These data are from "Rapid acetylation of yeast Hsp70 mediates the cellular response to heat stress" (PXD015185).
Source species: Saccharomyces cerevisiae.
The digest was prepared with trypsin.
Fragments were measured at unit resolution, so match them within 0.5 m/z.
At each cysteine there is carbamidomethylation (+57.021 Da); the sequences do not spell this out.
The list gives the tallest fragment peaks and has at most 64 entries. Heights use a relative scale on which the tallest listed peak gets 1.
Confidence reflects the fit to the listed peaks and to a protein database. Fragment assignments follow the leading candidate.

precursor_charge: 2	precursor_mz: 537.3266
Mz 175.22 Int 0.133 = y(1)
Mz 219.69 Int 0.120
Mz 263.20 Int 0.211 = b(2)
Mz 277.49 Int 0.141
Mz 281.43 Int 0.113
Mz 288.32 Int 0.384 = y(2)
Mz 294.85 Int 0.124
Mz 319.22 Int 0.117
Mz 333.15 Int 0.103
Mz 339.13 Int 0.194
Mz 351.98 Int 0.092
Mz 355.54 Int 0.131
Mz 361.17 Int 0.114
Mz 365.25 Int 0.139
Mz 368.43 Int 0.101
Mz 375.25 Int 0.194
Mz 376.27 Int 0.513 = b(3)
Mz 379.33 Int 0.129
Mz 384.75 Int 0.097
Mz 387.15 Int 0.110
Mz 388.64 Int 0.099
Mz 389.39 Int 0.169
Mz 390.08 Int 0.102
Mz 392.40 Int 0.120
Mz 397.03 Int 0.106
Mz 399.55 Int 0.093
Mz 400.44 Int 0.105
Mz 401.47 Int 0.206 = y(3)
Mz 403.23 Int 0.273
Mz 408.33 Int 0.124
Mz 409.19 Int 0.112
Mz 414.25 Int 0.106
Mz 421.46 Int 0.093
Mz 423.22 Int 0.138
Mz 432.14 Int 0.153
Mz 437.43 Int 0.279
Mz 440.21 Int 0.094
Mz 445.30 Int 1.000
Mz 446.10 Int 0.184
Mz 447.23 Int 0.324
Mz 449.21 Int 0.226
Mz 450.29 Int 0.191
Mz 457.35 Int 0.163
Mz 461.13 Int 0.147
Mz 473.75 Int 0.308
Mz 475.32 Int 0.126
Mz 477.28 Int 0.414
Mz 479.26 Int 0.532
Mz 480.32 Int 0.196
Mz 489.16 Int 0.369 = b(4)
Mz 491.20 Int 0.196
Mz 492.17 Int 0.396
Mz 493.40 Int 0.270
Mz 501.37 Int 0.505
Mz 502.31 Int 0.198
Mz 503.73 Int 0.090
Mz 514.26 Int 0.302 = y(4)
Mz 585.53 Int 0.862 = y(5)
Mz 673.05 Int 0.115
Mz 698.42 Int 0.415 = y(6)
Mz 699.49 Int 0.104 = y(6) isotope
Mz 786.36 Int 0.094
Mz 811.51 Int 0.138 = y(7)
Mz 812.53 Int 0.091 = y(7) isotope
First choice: M[+15.9949]DLLALLLR (confidence 0.99)
Calculated mass: 1072.6315 Da; Precursor error: +6.7 ppm; Intensity explained: 27%; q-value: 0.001; Organism: Saccharomyces cerevisiae; Observed mass: 1072.639 Da